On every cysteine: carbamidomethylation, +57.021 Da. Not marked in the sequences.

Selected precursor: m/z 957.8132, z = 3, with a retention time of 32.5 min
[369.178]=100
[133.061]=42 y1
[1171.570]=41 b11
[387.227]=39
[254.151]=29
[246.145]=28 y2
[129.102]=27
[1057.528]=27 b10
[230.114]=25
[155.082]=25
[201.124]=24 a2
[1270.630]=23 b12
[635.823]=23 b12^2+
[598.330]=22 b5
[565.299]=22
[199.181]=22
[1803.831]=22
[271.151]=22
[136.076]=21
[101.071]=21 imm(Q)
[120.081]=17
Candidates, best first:
1) DLRNVSTGDVNVEMNAAP(ox)GVDLTQLLN: 0.45
2) DLRNVSTGDVNVEM(ox)NAAPGVDLTQLLN: 0.10
3) something else: 0.45
These differ only in where the modification sits.
Precursor neutral mass: 2870.418 Da

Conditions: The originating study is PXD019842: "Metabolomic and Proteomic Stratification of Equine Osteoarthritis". This one is from Equus caballus. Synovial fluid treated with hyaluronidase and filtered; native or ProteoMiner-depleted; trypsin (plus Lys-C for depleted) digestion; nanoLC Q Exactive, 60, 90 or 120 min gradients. Recorded for this sample: material: synovial fluid; extract: ProteoMiner depleted. The digest was prepared with trypsin. Mass spectrometer: Q Exactive.